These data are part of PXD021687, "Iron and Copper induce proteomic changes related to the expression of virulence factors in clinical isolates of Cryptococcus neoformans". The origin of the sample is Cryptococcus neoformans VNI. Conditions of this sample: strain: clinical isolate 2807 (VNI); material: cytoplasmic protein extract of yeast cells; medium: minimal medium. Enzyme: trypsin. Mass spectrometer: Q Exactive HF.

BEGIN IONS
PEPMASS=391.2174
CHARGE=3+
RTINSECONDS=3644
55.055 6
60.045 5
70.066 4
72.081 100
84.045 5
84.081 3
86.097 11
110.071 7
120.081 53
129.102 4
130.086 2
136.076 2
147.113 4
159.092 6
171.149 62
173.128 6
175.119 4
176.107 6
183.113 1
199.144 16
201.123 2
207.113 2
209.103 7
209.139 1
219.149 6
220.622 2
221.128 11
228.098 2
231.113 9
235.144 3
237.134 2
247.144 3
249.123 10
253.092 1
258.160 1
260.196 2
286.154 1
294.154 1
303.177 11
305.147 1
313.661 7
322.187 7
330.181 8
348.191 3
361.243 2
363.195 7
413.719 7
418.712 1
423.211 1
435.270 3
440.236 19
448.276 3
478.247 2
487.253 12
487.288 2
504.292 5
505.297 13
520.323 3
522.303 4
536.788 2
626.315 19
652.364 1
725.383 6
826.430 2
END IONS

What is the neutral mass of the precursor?
The expression (m/z − 1.00728) × 3 evaluates to 1170.630 Da.

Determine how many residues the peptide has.
The peptide is 10 residues long.

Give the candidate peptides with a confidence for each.
VVFTVWHGAR, probability 99%

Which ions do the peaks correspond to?
175.119: y(1), 303.177: y(3), 440.236: y(4), 220.622: y(4)^2, 626.315: y(5), 313.661: y(5)^2, 725.383: y(6), 363.195: y(6)^2, 826.430: y(7), 413.719: y(7)^2, 487.253: y(8)^2, 536.788: y(9)^2, 199.144: b(2), 286.154: y(3)-17, 423.211: y(4)-17, 305.147: y(5)-17^2, 478.247: y(8)-18^2, 171.149: a(2), 173.128: internal TV-28, 183.113: internal TV-18, 201.123: internal TV, 219.149: internal VF-28, 221.128: internal FT-28, 231.113: internal FT-18, 247.144: internal VF, 249.123: internal FT, 330.181: internal VFT-18, 348.191: internal VFT, 72.081: imm. V, 110.071: imm. H, 120.081: imm. F, 159.092: imm. W
Probably co-isolated: AHILSFGSTLK, 3+, precursor 391.89. Ions: 147.113: y(1), 209.103: b(2), 260.196: y(2), 322.187: b(3), 361.243: y(3), 435.270: b(4), 448.276: y(4), 505.297: y(5), 522.303: b(5), 652.364: y(6)